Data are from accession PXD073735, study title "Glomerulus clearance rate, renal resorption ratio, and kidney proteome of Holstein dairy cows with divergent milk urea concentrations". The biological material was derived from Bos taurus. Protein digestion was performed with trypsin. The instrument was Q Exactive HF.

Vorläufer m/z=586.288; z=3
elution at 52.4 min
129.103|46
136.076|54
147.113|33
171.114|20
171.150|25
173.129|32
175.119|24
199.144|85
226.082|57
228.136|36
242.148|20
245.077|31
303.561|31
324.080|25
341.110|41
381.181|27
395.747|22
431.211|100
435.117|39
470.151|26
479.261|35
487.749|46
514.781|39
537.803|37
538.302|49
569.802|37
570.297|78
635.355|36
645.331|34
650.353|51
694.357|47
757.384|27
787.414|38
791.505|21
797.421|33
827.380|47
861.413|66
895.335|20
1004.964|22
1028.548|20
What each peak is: 129.103 is y1-H2O | 147.113 is y1 | 226.082 is b2-H2O | 242.148 is internal AGI | 341.110 is b3-H2O | 381.181 is y3 | 470.151 is b4-H2O | 479.261 is y9++ | 514.781 is y10++ | 569.802 is y11-H2O++ | 570.297 is y11-NH3++ | 635.355 is y12++ | 650.353 is y6 | 757.384 is y14++ | 787.414 is y7 | 1028.548 is y10
Proposed peptide: ENDEIQAGIHGVLSM(+15.99)K, 99%
Modified residues: oxidation on M15 | Chemical formula: C73H121N21O27S | Calculated mass: 1755.8461 Da | From protein: Oxaloacetate tautomerase FAHD1, mitochondrial (FAHD1, Q2HJ98) | Protein's organism: Bos taurus